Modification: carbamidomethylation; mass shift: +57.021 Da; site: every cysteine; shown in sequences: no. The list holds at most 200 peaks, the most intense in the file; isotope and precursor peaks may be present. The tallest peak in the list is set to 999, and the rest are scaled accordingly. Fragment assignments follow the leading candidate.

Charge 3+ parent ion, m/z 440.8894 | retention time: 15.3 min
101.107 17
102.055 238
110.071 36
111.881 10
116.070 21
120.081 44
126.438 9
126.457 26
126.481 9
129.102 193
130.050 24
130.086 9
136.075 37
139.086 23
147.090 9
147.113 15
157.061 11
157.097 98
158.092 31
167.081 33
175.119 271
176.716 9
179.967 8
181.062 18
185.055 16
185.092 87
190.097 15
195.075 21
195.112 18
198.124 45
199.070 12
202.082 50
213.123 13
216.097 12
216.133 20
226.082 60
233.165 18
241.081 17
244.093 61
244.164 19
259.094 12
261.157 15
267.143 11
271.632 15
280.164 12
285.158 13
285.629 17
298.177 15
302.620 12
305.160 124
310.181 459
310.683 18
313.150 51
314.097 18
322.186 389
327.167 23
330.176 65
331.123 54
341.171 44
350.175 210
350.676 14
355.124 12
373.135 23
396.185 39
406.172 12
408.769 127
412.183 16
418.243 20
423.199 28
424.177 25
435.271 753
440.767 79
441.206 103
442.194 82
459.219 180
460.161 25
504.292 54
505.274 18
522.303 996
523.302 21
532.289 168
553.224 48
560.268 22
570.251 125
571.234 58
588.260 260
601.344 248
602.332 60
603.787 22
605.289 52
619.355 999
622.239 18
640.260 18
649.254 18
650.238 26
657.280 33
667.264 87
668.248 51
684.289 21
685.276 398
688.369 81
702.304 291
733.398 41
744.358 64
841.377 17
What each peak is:
175.12	y1
322.19	y2
435.27	y3
522.30	y4
619.36	y5
310.18	y5^2
733.40	y6
216.13	b2
330.18	b3
459.22	b4
588.26	b5
702.30	b6
158.09	y1-NH3
305.16	y2-NH3
418.24	y3-NH3
504.29	y4-H2O
505.27	y4-NH3
601.34	y5-H2O
602.33	y5-NH3
198.12	b2-H2O
313.15	b3-NH3
570.25	b5-H2O
571.23	b5-NH3
285.63	b5-H2O^2
684.29	b6-H2O
685.28	b6-NH3
101.11	a1
560.27	a5
157.10	internal-PS-CO
167.08	internal-PS-H2O
185.09	internal-PS
202.08	internal-SN
216.10	internal-NE-CO
226.08	internal-NE-H2O
233.17	internal-IF-CO
241.08	internal-EE-H2O
244.09	internal-NE
259.09	internal-EE
261.16	internal-IF
280.16	internal-PSI-H2O
298.18	internal-PSI
331.12	internal-SNE
355.12	internal-NEE-H2O
373.14	internal-NEE
102.06	Imm-E
120.08	Imm-F
310.68	y5^2 13C
523.30	y4 13C
Peptide matches:
  KSNEENPSIFR (99%)
Error: -0.5 ppm
Share of listed intensity explained: 76%
Organism: Sordaria macrospora
Neutral mass: 1319.646 Da
Cleavage: one end was not made by the enzyme
Stretches of unproven order: K1-S2

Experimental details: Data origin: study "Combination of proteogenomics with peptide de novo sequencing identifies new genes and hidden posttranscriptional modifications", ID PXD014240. Source organism: Sordaria macrospora. Sample details: strain: R19027 (wild type); genotype: wild type; genome: PRJNA391581; material: mycelium; time: 7 days; medium: BMM liquid medium; method: trypsin digestion, pH 8. Enzymatic digestion was performed using trypsin.